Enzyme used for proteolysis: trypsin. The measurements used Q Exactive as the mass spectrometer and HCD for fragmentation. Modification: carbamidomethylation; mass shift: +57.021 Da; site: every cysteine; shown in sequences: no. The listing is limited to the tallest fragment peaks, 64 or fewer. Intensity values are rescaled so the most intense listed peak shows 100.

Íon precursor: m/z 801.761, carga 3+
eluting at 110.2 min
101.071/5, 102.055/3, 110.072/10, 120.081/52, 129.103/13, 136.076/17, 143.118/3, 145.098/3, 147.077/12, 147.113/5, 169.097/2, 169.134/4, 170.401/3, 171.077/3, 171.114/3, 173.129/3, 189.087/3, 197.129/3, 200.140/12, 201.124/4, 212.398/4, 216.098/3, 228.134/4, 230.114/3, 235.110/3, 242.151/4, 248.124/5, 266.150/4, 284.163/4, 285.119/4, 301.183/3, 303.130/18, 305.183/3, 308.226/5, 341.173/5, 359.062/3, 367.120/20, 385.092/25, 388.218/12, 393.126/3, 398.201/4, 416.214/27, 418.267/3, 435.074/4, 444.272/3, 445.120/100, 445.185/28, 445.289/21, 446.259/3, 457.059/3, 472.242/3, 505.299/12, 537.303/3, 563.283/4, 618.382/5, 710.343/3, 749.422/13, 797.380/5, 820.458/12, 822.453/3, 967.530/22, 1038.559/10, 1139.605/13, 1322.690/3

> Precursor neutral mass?
Neutral mass: 2402.261 Da; formula: (m/z − 1.00728) × 3.

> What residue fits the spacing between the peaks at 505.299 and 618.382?
A gap of 113.083 fits leucine or isoleucine (L/I), residue mass 113.084.

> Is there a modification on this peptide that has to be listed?
No.

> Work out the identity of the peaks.
120.081 (imm. F) | 129.103 (y(1)-H2O) | 147.113 (y(1)) | 171.077 (b(2)-H2O) | 189.087 (b(2)) | 201.124 (y(4)-NH3++) | 266.150 (SPV-H2O internal) | 284.163 (SPV internal) | 285.119 (b(3)-H2O) | 301.183 (y(6)-NH3++) | 303.130 (b(3)) | 305.183 (y(3)) | 388.218 (a(4)) | 398.201 (b(4)-H2O) | 416.214 (b(4)) | 418.267 (y(4)) | 505.299 (y(5)) | 563.283 (b(5)) | 618.382 (y(6)) | 749.422 (y(7)) | 797.380 (b(7)) | 820.458 (y(8)) | 967.530 (y(9)) | 1038.559 (y(10)) | 1139.605 (y(11))

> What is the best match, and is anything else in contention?
STNIFFSPVSIATAFAMLSLGTK
Estimated confidence: very strong

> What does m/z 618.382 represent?
The annotation at m/z 618.382 is y(6), which stands for the last 6 residues (LSLGTK), charge 1+.

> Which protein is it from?
Alpha-1-antitrypsin (SERPINA1, P01009), residues 71 to 93.

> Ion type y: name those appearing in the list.
y1, y3, y4, y5, y6, y7, y8, y9, y10 and y11.

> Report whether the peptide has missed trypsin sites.
No missed sites.